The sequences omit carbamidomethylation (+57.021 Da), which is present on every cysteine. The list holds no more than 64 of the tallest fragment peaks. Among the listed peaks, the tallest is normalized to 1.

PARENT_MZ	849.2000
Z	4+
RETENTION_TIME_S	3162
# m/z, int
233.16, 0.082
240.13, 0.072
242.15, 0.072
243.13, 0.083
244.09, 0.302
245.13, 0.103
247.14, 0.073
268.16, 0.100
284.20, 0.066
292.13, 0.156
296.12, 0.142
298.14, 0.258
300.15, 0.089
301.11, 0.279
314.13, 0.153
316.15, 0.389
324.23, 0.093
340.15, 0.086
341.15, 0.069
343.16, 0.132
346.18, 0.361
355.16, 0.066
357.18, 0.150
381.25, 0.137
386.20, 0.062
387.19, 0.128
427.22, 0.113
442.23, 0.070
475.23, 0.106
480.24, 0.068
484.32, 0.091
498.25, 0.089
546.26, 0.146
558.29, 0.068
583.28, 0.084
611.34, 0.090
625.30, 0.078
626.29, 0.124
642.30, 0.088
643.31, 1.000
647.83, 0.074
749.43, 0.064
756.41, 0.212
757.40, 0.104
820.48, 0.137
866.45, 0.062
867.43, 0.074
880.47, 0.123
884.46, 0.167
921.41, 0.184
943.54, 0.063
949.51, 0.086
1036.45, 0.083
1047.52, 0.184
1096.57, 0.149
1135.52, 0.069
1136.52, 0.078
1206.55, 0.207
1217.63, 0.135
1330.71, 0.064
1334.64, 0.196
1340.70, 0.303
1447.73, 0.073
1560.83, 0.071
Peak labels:
346.18,y4
475.23,y5 +E
546.26,y6 +A
643.31,y7 +P
884.46,y9 +QI
1047.52,y10 +Y
1217.63,y12 +GL
1330.71,y13 +L
880.47,y25^3
244.09,b2 +DQ
301.11,b3 +G
642.30,b6 +LEV
625.30,y7-H2O
626.29,y7-NH3
867.43,y9-NH3
866.45,b8-NH3
647.83,b12-H2O^2
242.15,internal QI
243.13,internal LE
284.20,internal ILG
292.13,internal YQ
298.14,internal PAE
300.15,internal GLE
324.23,internal PIL
355.16,internal PAEG
381.25,internal PILG
386.20,internal KQE
Possible sequences:
#1 DQGLEVLKQETAVVEN(deam)VPILGLYQIPAEGGGR | 0.55
#2 DQGLEVLKQ(deam)ETAVVENVPILGLYQIPAEGGGR | 0.25
#3 DQGLEVLKQETAVVENVPILGLYQIPAEGGGR at M+1 | 0.05
Source protein: Membrane-bound transcription factor site-1 protease (MBTPS1, Q14703); Measured neutral mass: 3392.771 Da

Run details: Source organism: Homo sapiens. Recorded for this sample: material: urinary exosomes. Proteins were digested with trypsin. Tandem mass spectra were obtained by HCD.